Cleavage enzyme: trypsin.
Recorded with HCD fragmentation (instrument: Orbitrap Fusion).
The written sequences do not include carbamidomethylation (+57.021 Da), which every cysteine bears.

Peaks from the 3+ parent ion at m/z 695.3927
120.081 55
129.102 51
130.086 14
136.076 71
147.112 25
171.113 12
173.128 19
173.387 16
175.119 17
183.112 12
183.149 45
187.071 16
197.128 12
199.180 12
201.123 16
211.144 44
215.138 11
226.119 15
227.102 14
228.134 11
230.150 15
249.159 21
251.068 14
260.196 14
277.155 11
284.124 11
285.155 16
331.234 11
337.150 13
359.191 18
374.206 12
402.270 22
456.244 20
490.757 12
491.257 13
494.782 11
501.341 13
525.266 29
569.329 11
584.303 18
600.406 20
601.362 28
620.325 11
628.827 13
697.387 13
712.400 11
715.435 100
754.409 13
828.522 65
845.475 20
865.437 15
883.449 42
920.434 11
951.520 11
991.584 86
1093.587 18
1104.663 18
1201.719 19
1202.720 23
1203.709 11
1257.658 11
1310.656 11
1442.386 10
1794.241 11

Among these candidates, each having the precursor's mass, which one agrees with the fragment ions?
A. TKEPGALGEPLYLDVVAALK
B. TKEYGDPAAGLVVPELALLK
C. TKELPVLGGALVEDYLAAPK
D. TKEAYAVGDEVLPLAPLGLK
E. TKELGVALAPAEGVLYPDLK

Answer: A (TKEPGALGEPLYLDVVAALK).

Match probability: 99%
Explained peaks:
y1-H2O 129.10
y1-NH3 130.09
Y immonium 136.08
y1 147.11
LG internal 171.11
PL-CO internal 183.15
GE internal 187.07
PL internal 211.14
PGA internal 226.12
EP internal 227.10
b2 230.15
LY-CO internal 249.16
y2 260.20
LY internal 277.16
EPG internal 284.12
y3 331.23
b3 359.19
PLY internal 374.21
y4 402.27
b4 456.24
b10++ 490.76
b10++ iso1 491.26
y5 501.34
PGALGE internal 525.27
b6 584.30
y6 600.41
y11++ 601.36
b12++ 628.83
b7 697.39
y7 715.44
b8 754.41
y8 828.52
b9-H2O 865.44
b9 883.45
y9 991.58
b11 1093.59
y10 1104.66
y11 1201.72
y11 iso1 1202.72